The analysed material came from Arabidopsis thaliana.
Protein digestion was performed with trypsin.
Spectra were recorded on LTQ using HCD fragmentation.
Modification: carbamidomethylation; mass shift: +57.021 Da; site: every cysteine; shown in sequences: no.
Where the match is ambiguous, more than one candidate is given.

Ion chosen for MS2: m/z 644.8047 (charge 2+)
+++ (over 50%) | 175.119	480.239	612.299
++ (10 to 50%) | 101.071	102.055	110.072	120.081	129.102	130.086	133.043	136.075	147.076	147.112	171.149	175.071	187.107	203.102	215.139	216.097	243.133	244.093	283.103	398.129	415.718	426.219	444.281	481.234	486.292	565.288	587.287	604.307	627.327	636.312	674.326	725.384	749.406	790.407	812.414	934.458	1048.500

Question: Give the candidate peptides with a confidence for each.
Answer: SSSSQSIWGGHR (confidence 0.99)

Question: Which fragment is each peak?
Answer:
- y1 +R, 175.119
- y4 +GGH, 426.219
- y5 +W, 612.299
- y6 +I, 725.384
- y7 +S, 812.414
- b2 +SS, 175.071
- b3-H2O, 244.093
- a2, 147.076
- imm Q, 101.071
- imm H, 110.072

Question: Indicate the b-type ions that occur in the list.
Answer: b2.

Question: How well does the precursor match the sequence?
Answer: The error is -0.6 ppm relative to the theoretical m/z of 644.8051.